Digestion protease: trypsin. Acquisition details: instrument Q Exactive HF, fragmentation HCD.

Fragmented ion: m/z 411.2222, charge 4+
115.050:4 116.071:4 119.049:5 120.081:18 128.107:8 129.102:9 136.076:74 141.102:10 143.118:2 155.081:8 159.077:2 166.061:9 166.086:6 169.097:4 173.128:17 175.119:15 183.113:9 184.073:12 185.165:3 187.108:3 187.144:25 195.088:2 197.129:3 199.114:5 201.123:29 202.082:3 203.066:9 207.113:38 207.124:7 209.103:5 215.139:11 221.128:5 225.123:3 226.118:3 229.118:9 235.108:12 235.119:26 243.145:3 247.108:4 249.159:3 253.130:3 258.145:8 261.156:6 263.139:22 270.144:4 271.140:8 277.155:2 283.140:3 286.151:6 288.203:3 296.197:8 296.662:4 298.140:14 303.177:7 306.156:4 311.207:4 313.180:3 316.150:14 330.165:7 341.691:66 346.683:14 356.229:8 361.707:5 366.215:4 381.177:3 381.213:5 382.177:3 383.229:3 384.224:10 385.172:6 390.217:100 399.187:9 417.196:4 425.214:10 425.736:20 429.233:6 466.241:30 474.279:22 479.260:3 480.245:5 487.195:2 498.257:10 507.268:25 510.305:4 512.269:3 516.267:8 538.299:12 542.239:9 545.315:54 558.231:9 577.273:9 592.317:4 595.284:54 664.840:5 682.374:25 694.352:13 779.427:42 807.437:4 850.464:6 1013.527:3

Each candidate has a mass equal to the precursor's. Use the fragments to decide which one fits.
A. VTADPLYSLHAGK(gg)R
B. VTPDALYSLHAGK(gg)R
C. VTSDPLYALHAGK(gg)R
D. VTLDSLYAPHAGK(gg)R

D.

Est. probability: 0.99
Interpreted peaks: y1 175.119 | y3 474.279 | y4 545.315 | y5 682.374 | y5 2+ 341.691 | y6 779.427 | y6 2+ 390.217 | y7 850.464 | y7 2+ 425.736 | y8 1013.527 | y8 2+ 507.268 | y11 2+ 664.840 | b2 201.123 | b4 429.233 | b5 516.267 | b2-H2O 183.113 | b3-H2O 296.197 | b5-H2O 498.257 | a2 173.128 | int(AP-CO) 141.102 | int(AP) 169.097 | int(TL-CO) 187.144 | int(TL-H2O) 197.129 | int(DS) 203.066 | int(YA-CO) 207.113 | int(PH-CO) 207.124 | int(HA) 209.103 | int(TL) 215.139 | int(LD) 229.118 | int(YA) 235.108 | int(PH) 235.119 | int(LY-CO) 249.159 | int(LY) 277.155 | int(LDS-H2O) 298.140 | int(APH) 306.156 | int(LDS) 316.150 | int(TLD) 330.165 | int(TLDS) 417.196 | imm(Y) 136.076